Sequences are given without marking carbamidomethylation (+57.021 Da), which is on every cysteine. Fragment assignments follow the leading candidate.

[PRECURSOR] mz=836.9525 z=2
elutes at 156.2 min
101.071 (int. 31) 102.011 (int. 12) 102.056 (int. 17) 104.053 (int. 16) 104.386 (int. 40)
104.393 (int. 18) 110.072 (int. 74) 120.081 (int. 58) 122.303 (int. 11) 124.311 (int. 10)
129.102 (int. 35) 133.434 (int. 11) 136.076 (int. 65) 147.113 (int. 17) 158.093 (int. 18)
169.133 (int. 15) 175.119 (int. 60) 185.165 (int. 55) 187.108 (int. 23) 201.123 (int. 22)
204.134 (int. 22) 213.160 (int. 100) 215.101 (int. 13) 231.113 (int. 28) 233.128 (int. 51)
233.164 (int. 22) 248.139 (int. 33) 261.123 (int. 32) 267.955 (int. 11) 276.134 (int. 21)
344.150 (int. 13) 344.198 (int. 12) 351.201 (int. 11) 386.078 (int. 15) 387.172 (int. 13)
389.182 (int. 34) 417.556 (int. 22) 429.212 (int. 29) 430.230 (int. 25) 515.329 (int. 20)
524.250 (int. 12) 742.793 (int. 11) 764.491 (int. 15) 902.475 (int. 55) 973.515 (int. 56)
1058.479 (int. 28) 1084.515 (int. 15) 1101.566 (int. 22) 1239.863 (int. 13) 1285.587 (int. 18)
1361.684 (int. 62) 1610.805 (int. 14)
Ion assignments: 175.12: y1 +R; 515.33: y4 +QVL; 902.48: y9; 973.52: y10 +A; 1101.57: y11 +Q; 1361.68: y13 +PY; 213.16: b2 +IV; 158.09: y1-NH3; 185.17: a2; 389.18: int PYQ; 101.07: Imm-Q; 136.08: Imm-Y
Peptide call: IVVPYQAGGGTDQVLR (confidence 0.90)
PTMs: none | Chemical formula: C74H121N21O23 | Calculated mass: 1671.8944 Da | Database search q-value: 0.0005 | Source protein: Tripartite tricarboxylate transporter family receptor (L490_0766, A0ABR4RGA1) | Protein positions: 33-48 | Measured neutral mass: 1671.890 Da | Stretches of unproven order: I1-V2, P4-Y5, G8-D12, Q13-L15

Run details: The sample originates from Bordetella bronchiseptica. Sample details: material: cells; medium: Stainer-Scholte medium. The peptides result from digestion with trypsin. Source instrument: Q Exactive.